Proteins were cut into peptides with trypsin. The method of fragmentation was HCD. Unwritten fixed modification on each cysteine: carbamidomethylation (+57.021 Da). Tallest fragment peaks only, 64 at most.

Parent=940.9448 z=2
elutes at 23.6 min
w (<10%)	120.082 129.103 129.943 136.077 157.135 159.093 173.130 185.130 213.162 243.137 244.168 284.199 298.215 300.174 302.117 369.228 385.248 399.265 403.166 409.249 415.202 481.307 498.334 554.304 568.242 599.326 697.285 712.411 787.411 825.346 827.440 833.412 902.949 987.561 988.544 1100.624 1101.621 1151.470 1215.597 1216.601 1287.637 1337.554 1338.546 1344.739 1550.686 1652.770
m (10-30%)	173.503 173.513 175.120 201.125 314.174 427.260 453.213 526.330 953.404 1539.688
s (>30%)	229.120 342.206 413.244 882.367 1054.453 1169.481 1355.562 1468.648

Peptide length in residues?
16 residues in total.

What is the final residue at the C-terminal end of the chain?
R, arginine.

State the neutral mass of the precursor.
Computed: 1879.875 Da. Method: (m/z − 1.00728) × 2.

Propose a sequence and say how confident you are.
VELALWDTAGQEDYDR, probability 99%

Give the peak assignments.
ion	m/z
y11	1355.562
y10	1169.481
b2	229.120
b3	342.206
y7	882.367
y9	1054.453
b4	413.244
y12	1468.648
y8	953.404
y1	175.120
a2	201.125
int. ELA	314.174
y3	453.213
int. ELAL	427.260
y13	1539.688
b5	526.330
a5	498.334
int. LA	185.130
y5	697.285
a4	385.248
y6	825.346
immonium W	159.093
int. LAL	298.215
y4	568.242
y10-H2O	1151.470
y11-NH3	1338.546
b6	712.411
int. LWD	415.202
y11-H2O	1337.554
y14	1652.770
int. LW	300.174
int. LA-CO	157.135
int. WD	302.117
b7	827.440
int. EL	243.137
int. WDT	403.166
immonium Y	136.077